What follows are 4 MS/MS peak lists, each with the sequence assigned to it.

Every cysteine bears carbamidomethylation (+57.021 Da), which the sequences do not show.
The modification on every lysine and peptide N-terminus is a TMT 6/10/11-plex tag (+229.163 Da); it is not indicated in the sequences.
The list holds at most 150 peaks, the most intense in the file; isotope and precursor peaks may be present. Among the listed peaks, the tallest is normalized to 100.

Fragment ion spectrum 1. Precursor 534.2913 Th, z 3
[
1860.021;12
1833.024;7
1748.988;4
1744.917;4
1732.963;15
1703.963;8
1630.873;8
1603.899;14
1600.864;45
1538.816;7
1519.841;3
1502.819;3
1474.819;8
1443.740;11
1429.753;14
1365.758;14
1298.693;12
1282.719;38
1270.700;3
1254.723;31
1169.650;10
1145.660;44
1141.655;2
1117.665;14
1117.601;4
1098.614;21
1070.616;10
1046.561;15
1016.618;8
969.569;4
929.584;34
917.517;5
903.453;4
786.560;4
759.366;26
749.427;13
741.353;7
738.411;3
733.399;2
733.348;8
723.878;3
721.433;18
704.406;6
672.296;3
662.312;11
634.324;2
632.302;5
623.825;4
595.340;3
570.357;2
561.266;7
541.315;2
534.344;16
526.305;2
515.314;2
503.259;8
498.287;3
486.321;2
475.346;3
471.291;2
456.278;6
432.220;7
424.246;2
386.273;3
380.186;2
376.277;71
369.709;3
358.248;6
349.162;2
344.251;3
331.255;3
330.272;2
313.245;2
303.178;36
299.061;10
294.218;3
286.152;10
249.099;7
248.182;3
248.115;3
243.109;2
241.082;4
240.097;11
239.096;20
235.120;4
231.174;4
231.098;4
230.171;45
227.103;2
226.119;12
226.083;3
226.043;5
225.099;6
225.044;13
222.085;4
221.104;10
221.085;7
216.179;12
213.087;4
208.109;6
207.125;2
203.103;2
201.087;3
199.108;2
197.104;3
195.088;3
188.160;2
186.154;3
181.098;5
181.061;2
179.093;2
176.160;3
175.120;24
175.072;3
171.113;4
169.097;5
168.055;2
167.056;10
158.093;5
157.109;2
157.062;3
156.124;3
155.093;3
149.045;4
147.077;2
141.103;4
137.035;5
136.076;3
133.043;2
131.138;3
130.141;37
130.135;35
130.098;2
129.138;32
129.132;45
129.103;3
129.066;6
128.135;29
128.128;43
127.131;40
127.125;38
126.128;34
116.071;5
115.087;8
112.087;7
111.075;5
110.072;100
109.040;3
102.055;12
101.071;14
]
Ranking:
1) SRPQGLTEAEQR (0.90)
Monoisotopic mass: 1599.8532 Da | Matched intensity: 41% | Neutral mass: 1599.852 Da | Residues the ladder does not order: S1-P3, G5-L6
Interpreted peaks: 175.120 is y1 | 303.178 is y2 | 432.220 is y3 | 503.259 is y4 | 632.302 is y5 | 733.348 is y6 | 903.453 is y8 | 570.357 is b3 | 969.569 is b7 | 1098.614 is b8 | 1169.650 is b9 | 1298.693 is b10 | 157.109 is y1-H2O | 158.093 is y1-NH3 | 286.152 is y2-NH3 | 634.324 is y11-NH3++ | 456.278 is b2-NH3 | 738.411 is b5-NH3 | 369.709 is b5-NH3++ | 1070.616 is a8 | 1141.655 is a9 | 1270.700 is a10 | 1600.864 is parent | 101.071 is immonium Q | 102.055 is immonium E | 112.087 is immonium R-NH3 | 230.171 is tag ion | 126.128 is reporter ion | 127.125 is reporter ion | 127.131 is reporter ion | 128.128 is reporter ion | 128.135 is reporter ion | 129.132 is reporter ion | 129.138 is reporter ion | 130.135 is reporter ion | 130.141 is reporter ion | 131.138 is reporter ion | 231.174 is tag ion isotope

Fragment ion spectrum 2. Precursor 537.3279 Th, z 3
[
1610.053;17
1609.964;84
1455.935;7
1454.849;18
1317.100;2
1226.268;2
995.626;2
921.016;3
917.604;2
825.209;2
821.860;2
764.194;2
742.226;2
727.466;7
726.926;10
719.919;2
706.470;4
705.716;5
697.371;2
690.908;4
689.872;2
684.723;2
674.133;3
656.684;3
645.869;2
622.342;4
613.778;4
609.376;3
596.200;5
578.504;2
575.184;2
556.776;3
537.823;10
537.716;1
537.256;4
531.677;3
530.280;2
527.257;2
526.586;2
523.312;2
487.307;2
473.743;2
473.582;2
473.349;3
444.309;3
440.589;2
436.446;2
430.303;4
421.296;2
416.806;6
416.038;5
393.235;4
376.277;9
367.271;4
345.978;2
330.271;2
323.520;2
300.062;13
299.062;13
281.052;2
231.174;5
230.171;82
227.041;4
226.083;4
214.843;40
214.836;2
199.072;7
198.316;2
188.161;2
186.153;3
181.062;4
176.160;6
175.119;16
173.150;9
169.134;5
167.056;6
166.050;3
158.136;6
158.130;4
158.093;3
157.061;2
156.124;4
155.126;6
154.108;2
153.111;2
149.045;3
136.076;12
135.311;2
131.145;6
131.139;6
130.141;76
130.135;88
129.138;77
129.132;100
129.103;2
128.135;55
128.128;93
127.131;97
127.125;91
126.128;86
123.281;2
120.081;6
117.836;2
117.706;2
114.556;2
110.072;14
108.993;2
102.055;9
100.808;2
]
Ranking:
1) YTQELTLKR (0.85)
Monoisotopic mass: 1608.9605 Da | Matched intensity: 72% | Neutral mass: 1608.962 Da | Residues the ladder does not order: T2-Q3, L5-K8
Interpreted peaks: 175.119 is y1 | 430.303 is y5++ | 609.376 is y8++ | 393.235 is b1 | 622.342 is b3 | 158.093 is y1-NH3 | 421.296 is y5-H2O++ | 1609.964 is parent | 102.055 is immonium E | 136.076 is immonium Y | 230.171 is tag ion | 126.128 is reporter ion | 127.125 is reporter ion | 127.131 is reporter ion | 128.128 is reporter ion | 128.135 is reporter ion | 129.132 is reporter ion | 129.138 is reporter ion | 130.135 is reporter ion | 130.141 is reporter ion | 131.139 is reporter ion | 131.145 is reporter ion | 231.174 is tag ion isotope

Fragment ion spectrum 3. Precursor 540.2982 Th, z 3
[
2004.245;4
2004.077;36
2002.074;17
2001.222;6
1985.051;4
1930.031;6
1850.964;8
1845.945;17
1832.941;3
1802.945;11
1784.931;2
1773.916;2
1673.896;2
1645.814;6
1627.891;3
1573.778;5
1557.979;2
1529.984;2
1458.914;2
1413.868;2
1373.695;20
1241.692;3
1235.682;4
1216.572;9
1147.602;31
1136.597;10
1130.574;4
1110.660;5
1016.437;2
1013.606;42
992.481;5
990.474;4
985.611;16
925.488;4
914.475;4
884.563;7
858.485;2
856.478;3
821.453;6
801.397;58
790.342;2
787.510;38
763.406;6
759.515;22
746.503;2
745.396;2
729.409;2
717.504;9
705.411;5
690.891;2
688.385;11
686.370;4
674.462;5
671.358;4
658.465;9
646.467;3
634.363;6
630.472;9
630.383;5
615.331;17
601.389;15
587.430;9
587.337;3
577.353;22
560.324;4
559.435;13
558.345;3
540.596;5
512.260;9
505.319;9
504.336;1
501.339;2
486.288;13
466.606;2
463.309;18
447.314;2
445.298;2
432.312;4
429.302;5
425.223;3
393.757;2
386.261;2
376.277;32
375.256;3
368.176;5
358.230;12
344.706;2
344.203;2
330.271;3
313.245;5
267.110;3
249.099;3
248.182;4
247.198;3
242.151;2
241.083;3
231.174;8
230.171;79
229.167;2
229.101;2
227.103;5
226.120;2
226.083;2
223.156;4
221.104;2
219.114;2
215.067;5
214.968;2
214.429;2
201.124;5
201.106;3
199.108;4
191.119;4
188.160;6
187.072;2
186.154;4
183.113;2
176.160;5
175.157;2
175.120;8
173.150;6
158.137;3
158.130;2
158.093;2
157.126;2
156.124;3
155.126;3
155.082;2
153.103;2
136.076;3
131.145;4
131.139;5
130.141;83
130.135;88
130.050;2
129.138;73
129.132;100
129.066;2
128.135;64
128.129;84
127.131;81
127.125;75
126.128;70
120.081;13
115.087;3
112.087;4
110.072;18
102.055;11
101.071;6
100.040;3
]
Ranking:
1) QQEADIQNSK (0.99)
Monoisotopic mass: 1617.8728 Da | Matched intensity: 60% | Neutral mass: 1617.873 Da | Residues the ladder does not order: none
Interpreted peaks: 376.277 is y1 | 463.309 is y2 | 577.353 is y3 | 705.411 is y4 | 358.230 is b1 | 486.288 is b2 | 615.331 is b3 | 686.370 is b4 | 801.397 is b5 | 914.475 is b6 | 445.298 is y2-H2O | 223.156 is y2-H2O++ | 560.324 is y3-NH3 | 688.385 is y4-NH3 | 344.203 is y4-H2O++ | 587.337 is a3 | 101.071 is immonium Q | 102.055 is immonium E | 230.171 is tag ion | 126.128 is reporter ion | 127.125 is reporter ion | 127.131 is reporter ion | 128.129 is reporter ion | 128.135 is reporter ion | 129.132 is reporter ion | 129.138 is reporter ion | 130.135 is reporter ion | 130.141 is reporter ion | 131.139 is reporter ion | 131.145 is reporter ion | 231.174 is tag ion isotope

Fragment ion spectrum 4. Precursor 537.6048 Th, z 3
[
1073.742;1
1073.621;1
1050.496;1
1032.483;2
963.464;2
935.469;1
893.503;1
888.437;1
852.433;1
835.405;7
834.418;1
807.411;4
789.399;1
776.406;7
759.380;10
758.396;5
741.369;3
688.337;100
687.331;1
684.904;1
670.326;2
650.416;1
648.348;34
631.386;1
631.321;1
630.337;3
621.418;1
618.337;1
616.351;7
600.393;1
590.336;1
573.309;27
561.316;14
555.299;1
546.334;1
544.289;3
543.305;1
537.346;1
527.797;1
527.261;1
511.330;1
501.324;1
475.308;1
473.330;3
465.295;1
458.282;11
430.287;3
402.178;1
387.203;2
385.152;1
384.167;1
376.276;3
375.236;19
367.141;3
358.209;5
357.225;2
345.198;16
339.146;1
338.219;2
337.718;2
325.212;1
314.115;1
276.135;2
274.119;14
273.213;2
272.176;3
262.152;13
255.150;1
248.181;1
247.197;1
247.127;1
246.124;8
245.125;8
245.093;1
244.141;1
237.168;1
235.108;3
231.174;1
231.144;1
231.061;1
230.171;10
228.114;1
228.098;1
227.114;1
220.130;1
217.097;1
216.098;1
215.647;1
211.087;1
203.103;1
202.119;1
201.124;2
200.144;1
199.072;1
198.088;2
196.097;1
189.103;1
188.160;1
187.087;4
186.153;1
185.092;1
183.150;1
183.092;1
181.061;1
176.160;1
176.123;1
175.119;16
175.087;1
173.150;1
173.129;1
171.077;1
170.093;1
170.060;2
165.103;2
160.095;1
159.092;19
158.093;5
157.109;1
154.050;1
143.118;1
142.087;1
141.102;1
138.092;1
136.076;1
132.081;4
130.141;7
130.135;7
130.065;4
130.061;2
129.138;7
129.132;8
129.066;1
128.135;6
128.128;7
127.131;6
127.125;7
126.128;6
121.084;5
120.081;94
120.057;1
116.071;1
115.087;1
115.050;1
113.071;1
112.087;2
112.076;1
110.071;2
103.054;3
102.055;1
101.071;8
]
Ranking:
1) DLDDFQSWLSR (0.99)
Monoisotopic mass: 1609.7939 Da | Matched intensity: 84% | Neutral mass: 1609.793 Da | Residues the ladder does not order: none
Interpreted peaks: 175.119 is y1 | 262.152 is y2 | 375.236 is y3 | 561.316 is y4 | 648.348 is y5 | 776.406 is y6 | 345.198 is b1 | 458.282 is b2 | 573.309 is b3 | 688.337 is b4 | 835.405 is b5 | 963.464 is b6 | 1050.496 is b7 | 157.109 is y1-H2O | 158.093 is y1-NH3 | 244.141 is y2-H2O | 245.125 is y2-NH3 | 357.225 is y3-H2O | 358.209 is y3-NH3 | 543.305 is y4-H2O | 544.289 is y4-NH3 | 630.337 is y5-H2O | 631.321 is y5-NH3 | 758.396 is y6-H2O | 759.380 is y6-NH3 | 555.299 is b3-H2O | 670.326 is b4-H2O | 1032.483 is b7-H2O | 430.287 is a2 | 807.411 is a5 | 935.469 is a6 | 173.129 is LS-CO internal | 198.088 is QS-H2O internal | 201.124 is LS internal | 216.098 is QS internal | 231.061 is DD internal | 246.124 is SW-CO internal | 274.119 is SW internal | 276.135 is FQ internal | 384.167 is QSW-H2O internal | 387.203 is SWL internal | 402.178 is QSW internal | 101.071 is immonium Q | 112.087 is immonium R-NH3 | 120.081 is immonium F | 159.092 is immonium W | 230.171 is tag ion | 126.128 is reporter ion | 127.125 is reporter ion | 127.131 is reporter ion | 128.128 is reporter ion | 128.135 is reporter ion | 129.132 is reporter ion | 129.138 is reporter ion | 130.135 is reporter ion | 130.141 is reporter ion | 121.084 is immonium F isotope | 160.095 is immonium W isotope | 176.123 is y1 isotope | 231.174 is tag ion isotope | 247.127 is SW-CO internal isotope

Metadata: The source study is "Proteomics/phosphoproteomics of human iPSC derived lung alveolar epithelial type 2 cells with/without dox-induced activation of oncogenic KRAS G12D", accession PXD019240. The sample originates from Homo sapiens. Digestion enzyme: trypsin. The peptides were measured on Q Exactive HF-X. Fragment m/z values are singly charged equivalents where a charge could be assigned, and as recorded otherwise.